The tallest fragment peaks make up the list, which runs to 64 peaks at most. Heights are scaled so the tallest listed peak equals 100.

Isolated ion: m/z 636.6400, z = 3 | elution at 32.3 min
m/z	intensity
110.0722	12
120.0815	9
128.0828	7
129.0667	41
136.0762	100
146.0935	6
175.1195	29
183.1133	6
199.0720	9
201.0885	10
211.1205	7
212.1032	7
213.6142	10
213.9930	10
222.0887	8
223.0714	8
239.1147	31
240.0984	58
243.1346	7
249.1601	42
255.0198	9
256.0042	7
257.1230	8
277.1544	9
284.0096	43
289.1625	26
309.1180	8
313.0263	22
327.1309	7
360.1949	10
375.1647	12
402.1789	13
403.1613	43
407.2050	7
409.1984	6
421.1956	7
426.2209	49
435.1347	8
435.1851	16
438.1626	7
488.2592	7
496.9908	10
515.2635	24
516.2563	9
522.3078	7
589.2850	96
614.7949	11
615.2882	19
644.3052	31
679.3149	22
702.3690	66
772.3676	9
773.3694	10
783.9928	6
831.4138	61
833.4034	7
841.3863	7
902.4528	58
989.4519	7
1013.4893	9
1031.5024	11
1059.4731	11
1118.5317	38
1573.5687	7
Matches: {"QQYIEQSQ(+0.98)AEIYHNR": 0.65, "QQYIEQSQAEIYHNR at M+1": 0.25}
The extra dalton could be deamidation or an isotope peak.
Protein: Complex I assembly factor TIMMDC1, mitochondrial (TIMMDC1, Q9NPL8)
Residues: 102-116
Organism: Homo sapiens
Measured neutral mass: 1906.898 Da
Assignments (top candidate): 110.0722: immonium H, 136.0762: immonium Y, 175.1195: y1, 201.0885: int(Q(+0.98)A), 213.6142: y3 2+, 239.1147: b2-H2O, 240.0984: b2-NH3, 243.1346: int(IE), 249.1601: int(YI-CO), 257.1230: b2, 277.1544: int(YI), 289.1625: y2, 402.1789: b3-H2O, 403.1613: b3-NH3, 407.2050: y6-H2O 2+, 409.1984: y3-NH3, 426.2209: y3, 515.2635: b4-H2O, 516.2563: y8 2+, 589.2850: y4, 614.7949: y10-H2O 2+, 615.2882: y10-NH3 2+, 644.3052: b5-H2O, 679.3149: y11-H2O 2+, 702.3690: y5, 772.3676: b6-H2O, 831.4138: y6, 902.4528: y7, 1013.4893: y8-H2O, 1031.5024: y8, 1059.4731: b9-H2O, 1118.5317: y9

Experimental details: This sample is of Homo sapiens origin. Peptides were generated by digestion with trypsin. Note that fragmentation was by HCD.